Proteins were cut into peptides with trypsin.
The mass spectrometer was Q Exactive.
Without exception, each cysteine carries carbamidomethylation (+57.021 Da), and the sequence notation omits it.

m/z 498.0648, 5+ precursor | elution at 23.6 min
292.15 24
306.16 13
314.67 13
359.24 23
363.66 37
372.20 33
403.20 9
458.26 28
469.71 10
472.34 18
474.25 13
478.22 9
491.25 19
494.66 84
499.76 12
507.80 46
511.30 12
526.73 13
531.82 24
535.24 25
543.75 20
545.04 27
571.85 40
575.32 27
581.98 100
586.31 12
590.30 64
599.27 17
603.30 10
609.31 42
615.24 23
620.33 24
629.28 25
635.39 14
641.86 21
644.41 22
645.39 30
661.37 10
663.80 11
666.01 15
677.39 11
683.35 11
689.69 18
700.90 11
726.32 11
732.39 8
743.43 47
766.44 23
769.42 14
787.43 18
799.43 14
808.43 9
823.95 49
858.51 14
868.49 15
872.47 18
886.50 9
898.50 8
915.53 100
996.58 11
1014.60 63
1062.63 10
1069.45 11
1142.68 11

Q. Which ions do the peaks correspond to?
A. [(644.41, "y5"), (858.51, "y7"), (915.53, "y8"), (458.26, "y8++"), (1014.60, "y9"), (507.80, "y9++"), (1142.68, "y10"), (571.85, "y10++"), (645.39, "y11++"), (766.44, "y13++"), (511.30, "y13+++"), (823.95, "y14++"), (872.47, "y15++"), (581.98, "y15+++"), (620.33, "y16+++"), (666.01, "y17+++"), (689.69, "y18+++"), (732.39, "y19+++"), (478.22, "b8++"), (1069.45, "b9"), (535.24, "b9++"), (599.27, "b10++"), (898.50, "y8-NH3"), (996.58, "y9-H2O"), (700.90, "y12-NH3++"), (403.20, "b3-NH3"), (726.32, "b6-NH3"), (363.66, "b6-NH3++"), (469.71, "b8-NH3++"), (526.73, "b9-NH3++"), (663.80, "b11-H2O++"), (494.66, "parent-NH3^5")]

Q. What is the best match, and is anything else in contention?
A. KYQAHDPDNQFKVGDVVRLEK (prob. 0.99)